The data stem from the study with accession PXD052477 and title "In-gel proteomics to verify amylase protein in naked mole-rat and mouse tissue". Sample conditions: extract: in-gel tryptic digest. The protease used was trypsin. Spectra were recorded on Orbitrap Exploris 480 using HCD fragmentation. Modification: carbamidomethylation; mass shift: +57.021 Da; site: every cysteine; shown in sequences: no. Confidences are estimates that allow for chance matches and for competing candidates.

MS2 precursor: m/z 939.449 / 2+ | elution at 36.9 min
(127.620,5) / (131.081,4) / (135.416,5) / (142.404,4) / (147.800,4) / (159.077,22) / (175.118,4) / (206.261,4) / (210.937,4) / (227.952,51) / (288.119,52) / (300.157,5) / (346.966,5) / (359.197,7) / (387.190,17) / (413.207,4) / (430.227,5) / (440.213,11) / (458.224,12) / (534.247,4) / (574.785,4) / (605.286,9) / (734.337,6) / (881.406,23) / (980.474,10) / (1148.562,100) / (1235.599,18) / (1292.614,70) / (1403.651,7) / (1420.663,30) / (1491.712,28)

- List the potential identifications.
  SAEVAQGSPAVFEAETER (0.99)

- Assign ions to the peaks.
  175.12 → y1
534.25 → y4
605.29 → y5
734.34 → y6
881.41 → y7
980.47 → y8
1148.56 → y10
574.79 → y10^2
1235.60 → y11
1292.61 → y12
1420.66 → y13
1491.71 → y14
159.08 → b2
288.12 → b3
387.19 → b4
458.22 → b5
1403.65 → y13-NH3
440.21 → b5-H2O
131.08 → a2
300.16 → int AEV

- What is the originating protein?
  Myosin-binding protein C, cardiac-type (Mybpc3, A0AAX6QX15, Heterocephalus glaber), residues 18 to 35 (not unique: other genes encoding it, 1).